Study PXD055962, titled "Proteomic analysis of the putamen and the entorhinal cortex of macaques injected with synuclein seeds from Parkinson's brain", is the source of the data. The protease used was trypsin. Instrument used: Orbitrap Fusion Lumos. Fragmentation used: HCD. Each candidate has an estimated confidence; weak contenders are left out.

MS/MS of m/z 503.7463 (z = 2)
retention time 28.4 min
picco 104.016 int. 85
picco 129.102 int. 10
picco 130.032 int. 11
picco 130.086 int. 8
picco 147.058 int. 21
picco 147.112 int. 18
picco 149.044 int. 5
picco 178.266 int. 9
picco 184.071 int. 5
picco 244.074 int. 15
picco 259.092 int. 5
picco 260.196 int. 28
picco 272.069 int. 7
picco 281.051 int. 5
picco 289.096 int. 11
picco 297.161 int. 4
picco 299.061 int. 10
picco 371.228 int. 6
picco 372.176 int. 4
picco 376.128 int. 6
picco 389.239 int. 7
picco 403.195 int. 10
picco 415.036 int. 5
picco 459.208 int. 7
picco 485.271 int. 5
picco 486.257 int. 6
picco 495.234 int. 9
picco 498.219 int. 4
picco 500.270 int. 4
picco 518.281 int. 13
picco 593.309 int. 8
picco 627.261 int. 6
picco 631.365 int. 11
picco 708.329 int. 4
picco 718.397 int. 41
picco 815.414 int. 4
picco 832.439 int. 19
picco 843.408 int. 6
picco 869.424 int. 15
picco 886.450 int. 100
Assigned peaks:
147.11 y1
260.20 y2
389.24 y3
518.28 y4
631.37 y5
718.40 y6
832.44 y7
289.10 b2
376.13 b3
129.10 y1-H2O
130.09 y1-NH3
371.23 y3-H2O
500.27 y4-H2O
815.41 y7-NH3
272.07 b2-NH3
147.06 a1
495.23 precursor-NH3^2+
372.18 int. LEE
459.21 int. SLEE
Top candidate: C[+71.0371]NSLEEIK, probable
Modifications: propionamide on C1; Formula: C41H71N11O16S; Precursor mass error: -2.0 ppm; Matched intensity: 42%; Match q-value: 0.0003; From protein: Spectrin alpha chain, non-erythrocytic 1 (SPTAN1, A0A2I3MT40); Residues: 2261-2268; Neutral mass: 1005.478 Da